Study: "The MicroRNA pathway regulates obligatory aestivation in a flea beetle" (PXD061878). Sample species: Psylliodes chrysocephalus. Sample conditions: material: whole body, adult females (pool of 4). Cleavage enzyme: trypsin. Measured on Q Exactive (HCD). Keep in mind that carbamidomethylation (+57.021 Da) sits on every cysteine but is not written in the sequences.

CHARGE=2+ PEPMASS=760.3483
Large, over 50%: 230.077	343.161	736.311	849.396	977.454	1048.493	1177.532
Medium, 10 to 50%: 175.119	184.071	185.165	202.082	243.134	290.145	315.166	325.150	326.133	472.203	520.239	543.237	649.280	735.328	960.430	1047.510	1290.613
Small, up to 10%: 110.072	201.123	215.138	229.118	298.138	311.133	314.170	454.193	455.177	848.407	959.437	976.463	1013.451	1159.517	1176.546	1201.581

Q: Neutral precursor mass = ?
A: 1518.682 Da, obtained as 2 × (m/z − 1.00728).

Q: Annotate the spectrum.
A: y1 +R = 175.12; y2 +D = 290.15; y4 +TQ(deam) = 520.24; y5 +E = 649.28; y6 +S = 736.31; y7 +L = 849.40; y8 +Q = 977.45; y9 +A = 1048.49; y10 +E = 1177.53; y11 +L = 1290.61; b2 +ND = 230.08; b3 +L = 343.16; b4 +E = 472.20; b5 +A = 543.24; y8-H2O = 959.44; y8-NH3 = 960.43; y10-H2O = 1159.52; b3-H2O = 325.15; b3-NH3 = 326.13; b4-H2O = 454.19; b4-NH3 = 455.18; a2 = 202.08; a3 = 315.17; int LS = 201.12; int LE-CO = 215.14; int DL = 229.12; int LE = 243.13; int LEA = 314.17

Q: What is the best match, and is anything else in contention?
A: NDLEAQLSETQ(deam)DR, probability 98%